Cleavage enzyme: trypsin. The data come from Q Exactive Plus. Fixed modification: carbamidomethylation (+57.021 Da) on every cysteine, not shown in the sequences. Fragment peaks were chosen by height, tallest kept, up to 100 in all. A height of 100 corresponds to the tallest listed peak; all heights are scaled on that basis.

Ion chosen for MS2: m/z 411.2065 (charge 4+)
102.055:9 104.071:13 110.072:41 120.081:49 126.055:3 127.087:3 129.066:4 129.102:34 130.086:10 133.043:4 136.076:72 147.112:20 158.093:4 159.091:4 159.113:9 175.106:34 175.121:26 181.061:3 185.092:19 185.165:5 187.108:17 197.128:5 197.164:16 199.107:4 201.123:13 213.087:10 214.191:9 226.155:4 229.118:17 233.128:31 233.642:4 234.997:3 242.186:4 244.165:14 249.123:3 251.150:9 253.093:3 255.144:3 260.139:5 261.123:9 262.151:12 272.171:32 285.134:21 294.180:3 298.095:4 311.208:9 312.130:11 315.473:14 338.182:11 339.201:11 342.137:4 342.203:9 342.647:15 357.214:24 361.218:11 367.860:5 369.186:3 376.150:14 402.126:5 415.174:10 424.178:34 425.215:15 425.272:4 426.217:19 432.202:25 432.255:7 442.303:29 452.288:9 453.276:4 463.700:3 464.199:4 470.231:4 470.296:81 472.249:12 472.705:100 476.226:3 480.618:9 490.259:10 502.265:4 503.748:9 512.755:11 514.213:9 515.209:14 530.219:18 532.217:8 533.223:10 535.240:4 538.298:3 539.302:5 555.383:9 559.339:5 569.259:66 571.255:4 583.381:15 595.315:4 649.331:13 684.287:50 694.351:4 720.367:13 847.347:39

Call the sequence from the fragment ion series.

The precursor at m/z 411.2065 with charge 4+ has a neutral mass of 1640.797 Da.

y series read C-terminus first; origin at water plus a proton (19.018):
y1 175.121: +156.103 = R
y2 272.171: +97.050 = P
y3 432.202: +160.031 = C(+57.02)
y4 569.259: +137.057 = H
y5 684.287: +115.028 = D
y6 847.347: +163.060 = Y
The gap from the last y ion to the whole peptide (MH+) is 794.46, which corresponds to an unread stretch

From the N-terminus, the b series, with one proton (1.007) as its origin:
b2 242.186: +241.179 = a mass that would fit K + L/I
b3 357.214: +115.028 = D
b4 470.296: +113.082 = L/I
b5 583.381: +113.085 = L/I

From b 583.381, y 847.347 and the neutral mass: 212.08 = a mass that would fit D + P

Sequence with mass gaps: [gap 241.179]DLL[gap 212.08]YDHCPR. L = Leu or Ile.

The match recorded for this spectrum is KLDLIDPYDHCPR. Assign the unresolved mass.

The gap of 241.179 is KL, calculated 241.179.
The gap of 212.08 is DP, calculated 212.080.
The peptide's calculated mass is 1640.798 Da.

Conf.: near certain
Marked peaks: 175.121 = y1, 272.171 = y2, 432.202 = y3, 569.259 = y4, 285.134 = y4²⁺, 684.287 = y5, 342.647 = y5²⁺, 847.347 = y6, 424.178 = y6²⁺, 472.705 = y7²⁺, 315.473 = y7³⁺, 530.219 = y8²⁺, 242.186 = b2, 357.214 = b3, 470.296 = b4, 583.381 = b5, 158.093 = y1-NH3, 255.144 = y2-NH3, 415.174 = y3-NH3, 463.700 = y7-H2O²⁺, 339.201 = b3-H2O, 452.288 = b4-H2O, 214.191 = a2, 442.303 = a4, 555.383 = a5, 185.092 = int(DP-CO), 201.123 = int(LD-CO), 213.087 = int(DP), 229.118 = int(LD), 233.128 = int(PY-CO), 253.093 = int(DH), 261.123 = int(PY), 298.095 = int(HC), 342.203 = int(LDL), 376.150 = int(DPY), 110.072 = H immonium, 133.043 = C(cam) immonium, 136.076 = Y immonium, 464.199 = y7-H2O²⁺+i